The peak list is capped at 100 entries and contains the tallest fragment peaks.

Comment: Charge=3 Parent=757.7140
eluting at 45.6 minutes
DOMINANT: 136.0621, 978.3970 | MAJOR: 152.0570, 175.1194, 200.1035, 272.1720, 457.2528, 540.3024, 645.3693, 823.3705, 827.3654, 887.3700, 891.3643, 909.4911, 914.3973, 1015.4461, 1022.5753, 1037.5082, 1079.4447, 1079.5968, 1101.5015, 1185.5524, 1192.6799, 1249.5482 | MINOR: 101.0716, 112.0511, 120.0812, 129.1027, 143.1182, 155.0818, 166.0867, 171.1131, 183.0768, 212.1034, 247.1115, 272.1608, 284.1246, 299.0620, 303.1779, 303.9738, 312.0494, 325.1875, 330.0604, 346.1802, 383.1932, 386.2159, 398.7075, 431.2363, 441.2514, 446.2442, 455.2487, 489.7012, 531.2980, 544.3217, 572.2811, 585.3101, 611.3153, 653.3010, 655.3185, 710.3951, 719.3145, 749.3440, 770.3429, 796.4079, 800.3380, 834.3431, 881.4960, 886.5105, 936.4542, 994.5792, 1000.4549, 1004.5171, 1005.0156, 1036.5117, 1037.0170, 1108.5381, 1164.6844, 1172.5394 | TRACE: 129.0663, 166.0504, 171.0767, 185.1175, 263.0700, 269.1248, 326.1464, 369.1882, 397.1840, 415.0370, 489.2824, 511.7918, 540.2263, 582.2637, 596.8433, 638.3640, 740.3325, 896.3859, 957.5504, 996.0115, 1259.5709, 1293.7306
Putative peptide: AQTQRPNLIGLTSGDM(ox)DANPR, 99%
Molecular formula: C92H155N31O34S | Monoisotopic mass: 2270.1073 Da | Bond coverage: 16 of 20 | Protein match: RNA-binding protein 27 (Rbm27, Q5SFM8) | Protein positions: 511-531 | Organism: Mus musculus | Precursor neutral mass: 2270.120 Da | Residues whose order the peaks leave open: A1-Q2, T3-R5, P6-N7
Interpreted peaks: Q immonium (101.0716); internal IG-CO (143.1182); internal IG (171.1131); y1 (175.1194); b2-NH3 (183.0768); b2 (200.1035); internal PN (212.1034); internal DM(ox) (263.0700); internal GLT (272.1608); y2 (272.1720); b3-NH3 (284.1246); internal PNL (325.1875); y3-NH3 (369.1882); y3 (386.2159); b7++ (398.7075); b8-H2O++ (446.2442); b8++ (455.2487); y4 (457.2528); y9++ (489.7012); b9++ (511.7918); b10-H2O++ (531.2980); y10++ (540.2263); b10++ (540.3024); y5 (572.2811); b5 (585.3101); b11++ (596.8433); b12-H2O++ (638.3640); y6-CH4SO (655.3185); b14-H2O++ (710.3951); y6 (719.3145); y7-CH4SO (770.3429); b7 (796.4079); y8-CH4SO (827.3654); y7 (834.3431); a8 (881.4960); y8 (891.3643); b8 (909.4911); y9-CH4SO (914.3973); y9 (978.3970); a9 (994.5792); y19-CH4SO++ (1004.5171); y19-CH4SO++ iso1 (1005.0156); y10-CH4SO (1015.4461); b9 (1022.5753); y19++ (1036.5117); y19++ iso1 (1037.0170); y10 (1079.4447); b10 (1079.5968); a11 (1164.6844); y12-CH4SO (1185.5524); b11 (1192.6799); y12 (1249.5482); b12 (1293.7306)

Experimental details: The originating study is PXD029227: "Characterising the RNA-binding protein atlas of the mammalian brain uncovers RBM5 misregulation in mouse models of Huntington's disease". The sample is from Mus musculus. Sample details: material: brain hemisphere dissociated cells; genotype: wild type (R6/2 littermate); treatment: UV cross-linked (254 nm); extract: oligo(dT) pull-down of RNA-bound peptides; method: Q Exactive HF, C18 nanoLC, DDA. Protein digestion was performed with trypsin. The experiment used HCD for fragmentation.